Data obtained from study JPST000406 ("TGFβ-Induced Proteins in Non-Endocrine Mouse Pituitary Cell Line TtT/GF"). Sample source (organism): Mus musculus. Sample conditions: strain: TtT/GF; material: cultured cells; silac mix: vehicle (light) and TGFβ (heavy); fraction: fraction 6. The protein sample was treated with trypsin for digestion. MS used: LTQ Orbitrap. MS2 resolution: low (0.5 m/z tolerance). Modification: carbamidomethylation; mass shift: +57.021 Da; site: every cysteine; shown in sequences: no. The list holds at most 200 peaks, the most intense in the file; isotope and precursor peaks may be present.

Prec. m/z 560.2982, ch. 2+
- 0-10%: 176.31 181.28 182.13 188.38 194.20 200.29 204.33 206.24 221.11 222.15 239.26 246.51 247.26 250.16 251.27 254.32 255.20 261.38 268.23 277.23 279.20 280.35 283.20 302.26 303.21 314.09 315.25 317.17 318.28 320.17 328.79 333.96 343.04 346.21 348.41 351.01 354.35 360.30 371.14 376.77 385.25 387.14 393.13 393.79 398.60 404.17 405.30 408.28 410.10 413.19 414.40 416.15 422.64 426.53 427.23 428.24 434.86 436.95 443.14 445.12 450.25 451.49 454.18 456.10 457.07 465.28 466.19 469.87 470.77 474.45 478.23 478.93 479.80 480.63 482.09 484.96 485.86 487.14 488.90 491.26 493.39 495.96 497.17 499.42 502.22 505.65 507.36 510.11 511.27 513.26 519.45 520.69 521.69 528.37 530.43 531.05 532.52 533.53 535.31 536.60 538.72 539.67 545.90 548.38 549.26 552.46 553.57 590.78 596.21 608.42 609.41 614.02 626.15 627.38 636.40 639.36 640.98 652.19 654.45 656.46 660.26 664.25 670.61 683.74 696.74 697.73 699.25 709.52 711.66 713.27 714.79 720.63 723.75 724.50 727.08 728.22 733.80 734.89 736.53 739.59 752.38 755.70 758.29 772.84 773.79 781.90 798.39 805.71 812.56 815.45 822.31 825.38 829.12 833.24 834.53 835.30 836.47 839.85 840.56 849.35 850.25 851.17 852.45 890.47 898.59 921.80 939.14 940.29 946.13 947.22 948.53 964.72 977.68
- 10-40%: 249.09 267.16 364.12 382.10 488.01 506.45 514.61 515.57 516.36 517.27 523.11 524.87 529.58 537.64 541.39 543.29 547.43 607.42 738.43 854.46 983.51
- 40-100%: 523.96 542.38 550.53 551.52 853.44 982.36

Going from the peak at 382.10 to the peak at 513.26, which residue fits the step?
Between the peaks lies a gap of 131.16, matching methionine (M), for which the residue mass is 131.04.

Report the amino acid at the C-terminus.
Arginine, symbol R.

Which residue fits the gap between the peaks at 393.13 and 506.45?
The interval measures 113.32 and matches leucine or isoleucine (L/I), residue mass 113.08.

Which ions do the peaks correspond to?
249.09,b2-H2O
267.16,b2
364.12,b3-H2O
382.10,b3
393.13,y3
506.45,y4
507.36,y4 isotope
513.26,b4
551.52,prec-H2O++
596.21,b5-H2O
607.42,y5
608.42,y5 isotope
738.43,y6
739.59,y6 isotope
853.44,y7
854.46,y7 isotope
982.36,y8
983.51,y8 isotope

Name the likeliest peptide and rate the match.
HEDMTLLVR(+6.02) [confident]

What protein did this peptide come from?
TGF-beta-activated kinase 1 and MAP3K7-binding protein 1 (Tab1, Q8CF89), residues 355 to 363.